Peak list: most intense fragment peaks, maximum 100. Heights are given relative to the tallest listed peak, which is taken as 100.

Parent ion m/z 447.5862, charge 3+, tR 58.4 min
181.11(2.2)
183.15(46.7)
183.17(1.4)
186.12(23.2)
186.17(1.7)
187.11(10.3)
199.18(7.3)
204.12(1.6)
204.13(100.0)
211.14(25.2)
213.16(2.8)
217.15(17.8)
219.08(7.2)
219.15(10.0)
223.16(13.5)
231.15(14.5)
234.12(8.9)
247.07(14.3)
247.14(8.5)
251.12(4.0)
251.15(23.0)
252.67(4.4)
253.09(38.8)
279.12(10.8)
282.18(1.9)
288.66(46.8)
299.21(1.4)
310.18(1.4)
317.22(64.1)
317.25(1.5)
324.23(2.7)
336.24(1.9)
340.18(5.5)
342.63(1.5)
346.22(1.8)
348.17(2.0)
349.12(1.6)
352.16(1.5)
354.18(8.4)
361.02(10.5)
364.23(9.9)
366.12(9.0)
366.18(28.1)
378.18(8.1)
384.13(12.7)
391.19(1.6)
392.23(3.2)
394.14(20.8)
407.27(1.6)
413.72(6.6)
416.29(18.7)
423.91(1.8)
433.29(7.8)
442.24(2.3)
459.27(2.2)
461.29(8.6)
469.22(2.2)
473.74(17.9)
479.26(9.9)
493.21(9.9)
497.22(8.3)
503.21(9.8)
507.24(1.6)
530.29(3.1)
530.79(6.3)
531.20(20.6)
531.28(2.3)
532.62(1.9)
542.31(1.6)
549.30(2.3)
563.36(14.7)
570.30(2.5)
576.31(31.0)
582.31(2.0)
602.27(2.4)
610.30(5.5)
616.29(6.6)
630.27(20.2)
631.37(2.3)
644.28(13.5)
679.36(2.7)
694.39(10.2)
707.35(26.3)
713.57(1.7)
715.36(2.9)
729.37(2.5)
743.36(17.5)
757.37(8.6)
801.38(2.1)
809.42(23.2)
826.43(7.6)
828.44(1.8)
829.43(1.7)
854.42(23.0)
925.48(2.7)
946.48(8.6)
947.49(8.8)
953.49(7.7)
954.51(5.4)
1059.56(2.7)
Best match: APILHDMFVLGK
Confidence: very strong, 99%
Chemical formula: C63H101N15O15S | Calculated mass: 1339.7322 Da | Precursor error: +3.4 ppm | Matched intensity: 48% | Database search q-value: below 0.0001 | Source protein: Cytochrome c oxidase subunit VI (LMXM_21_1710, E9AVG7) | Position in protein: 141-152 | Organism: Leishmania mexicana | Neutral mass: 1339.737 Da
Ions assigned: 204.13 y2; 317.22 y3; 576.31 internal PILHD; 366.18 internal LHD; 707.35 internal PILHDM; 186.12 y2-H2O; 809.42 y7; 394.14 internal DMF; 531.20 internal HDMF; 416.29 y4; 473.74 y8 2+; 563.36 y5; 384.13 internal HDM; 187.11 y2-NH3; 694.39 y6; 364.23 internal ILH; 479.26 internal ILHD; 493.21 internal DMFV; 947.49 y8 13C; 946.48 y8; 461.29 internal PILH; 497.22 internal LHDM; 378.18 internal MFV; 530.29 y9 2+; 1059.56 y9; 324.23 internal PIL; 282.18 b3; 299.21 y3-H2O

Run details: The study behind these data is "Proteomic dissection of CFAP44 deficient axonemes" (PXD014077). Sample source (organism): Leishmania mexicana MHOM/GT/2001/U1103. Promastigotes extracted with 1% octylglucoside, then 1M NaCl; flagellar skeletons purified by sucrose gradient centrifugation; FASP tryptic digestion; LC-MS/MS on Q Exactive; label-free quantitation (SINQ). Conditions of this sample: strain: MHOM/GT/2001/U1103 Cas9 T7; material: flagellar skeletons (axonemes) of promastigotes; genotype: parental (Cas9 T7); extract: detergent- and salt-insoluble flagellar skeleton fraction. Protein digestion was performed with trypsin. Spectra from Q Exactive, fragmentation method HCD.